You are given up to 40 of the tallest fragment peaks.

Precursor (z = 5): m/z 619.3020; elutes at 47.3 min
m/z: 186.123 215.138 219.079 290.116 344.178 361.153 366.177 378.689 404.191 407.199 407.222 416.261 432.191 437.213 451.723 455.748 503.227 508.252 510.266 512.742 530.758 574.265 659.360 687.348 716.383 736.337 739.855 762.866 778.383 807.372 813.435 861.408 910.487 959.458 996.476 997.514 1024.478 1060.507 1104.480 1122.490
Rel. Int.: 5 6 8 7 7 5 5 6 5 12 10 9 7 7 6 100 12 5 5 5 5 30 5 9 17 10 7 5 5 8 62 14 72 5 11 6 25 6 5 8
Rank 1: M[Oxidation]AAAAAALSGAGTPPAGGGAGGGGAGGGGSPPGGWAVAR selected as M+1
Match confidence: high, 90%
Other possibilities: none
Mods: oxidation on M1 | Matched intensity: 71% | Bond coverage: 16 of 38 | Protein: Forkhead box protein K2 (FOXK2, Q01167) | Protein positions: 1-39 | Protein's organism: Homo sapiens | Neutral mass: 3091.474 Da (M+1 peak) | Stretches of unproven order: M1-A2, S9-G12, P14-A20, G21-G29, G34-W35, A36-R39
Labelled peaks: y4 416.261 | y6 659.360 | y7 716.383 | y8 813.435 | y8^2 407.222 | y9 910.487 | y9^2 455.748 | y10 997.514 | y19^2 762.866 | b2 219.079 | b3 290.116 | b4 361.153 | b5 432.191 | b6 503.227 | b7 574.265 | b8 687.348 | b12 959.458 | b13 1060.507 | b7-64 510.266 | int. PPAGGG 437.213

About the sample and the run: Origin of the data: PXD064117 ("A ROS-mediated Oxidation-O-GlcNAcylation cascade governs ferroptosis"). Sample origin: Homo sapiens. FOXK2 immunoprecipitates digested by S-Trap with trypsin/LysC; OGT gel bands in-gel trypsin digested, C8 ZipTip cleanup. nanoAcquity UPLC C18 nanoLC on Orbitrap Fusion Lumos; HCD-product-dependent EThcD for FOXK2, HCD for OGT. Sample conditions: material: immunoprecipitated FOXK2 protein; extract: FOXK2 immunoprecipitation, S-Trap digest. Protein cleavage by trypsin. Acquisition details: instrument Orbitrap Fusion Lumos, fragmentation HCD.